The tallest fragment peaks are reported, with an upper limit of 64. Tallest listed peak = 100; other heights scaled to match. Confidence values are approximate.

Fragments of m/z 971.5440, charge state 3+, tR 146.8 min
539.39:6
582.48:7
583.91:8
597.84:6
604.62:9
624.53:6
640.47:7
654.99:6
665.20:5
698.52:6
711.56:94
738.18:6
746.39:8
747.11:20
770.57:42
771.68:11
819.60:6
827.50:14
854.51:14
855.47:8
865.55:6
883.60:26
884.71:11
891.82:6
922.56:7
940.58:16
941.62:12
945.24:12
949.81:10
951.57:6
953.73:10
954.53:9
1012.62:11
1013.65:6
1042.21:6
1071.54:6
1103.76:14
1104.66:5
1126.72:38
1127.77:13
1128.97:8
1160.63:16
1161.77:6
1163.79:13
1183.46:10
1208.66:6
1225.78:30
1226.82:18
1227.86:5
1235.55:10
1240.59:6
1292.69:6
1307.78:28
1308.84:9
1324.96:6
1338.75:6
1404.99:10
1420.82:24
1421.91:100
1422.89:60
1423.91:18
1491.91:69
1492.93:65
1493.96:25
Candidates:
1. EEAERLVIYGFLAPVVNELPIEGVKK	very high, 99%
Mods: none; Chemical formula: C135H218N32O39; Monoisotopic mass: 2911.6059 Da; Intensity explained: 67%; Backbone bonds with an ion: 13 of 25; Protein match: Iron-sulfur cluster assembly protein SufD (sufD, O32165); Species: Bacillus subtilis; Neutral mass: 2911.610 Da; Order not fixed by the main ion series: E1-V7, P20-K26
Matched peaks: 711.56 -> y13++, 746.39 -> b13++, 747.11 -> y14++, 770.57 -> y7, 771.68 -> y7 M+1, 827.50 -> b7, 865.55 -> y8-H2O, 883.60 -> y8, 884.71 -> y8 M+1, 922.56 -> b8-H2O, 940.58 -> b8, 941.62 -> b8 M+1, 1012.62 -> y9, 1013.65 -> y9 M+1, 1103.76 -> b9, 1104.66 -> b9 M+1, 1126.72 -> y10, 1127.77 -> y10 M+1, 1160.63 -> b10, 1161.77 -> b10 M+1, 1225.78 -> y11, 1226.82 -> y11 M+1, 1307.78 -> b11, 1308.84 -> b11 M+1, 1324.96 -> y12, 1420.82 -> b12, 1421.91 -> y13, 1422.89 -> y13 M+1, 1491.91 -> b13

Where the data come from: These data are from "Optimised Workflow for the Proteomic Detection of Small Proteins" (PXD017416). The sample analysed here came from Bacillus subtilis subsp. subtilis str. 168. Sample details: strain: 168 trp+; material: cells; extract: Lys-C digest; method: LTQ Orbitrap Elite, CID. Fragmentation used: CID. MS2 resolution: low (0.5 m/z tolerance).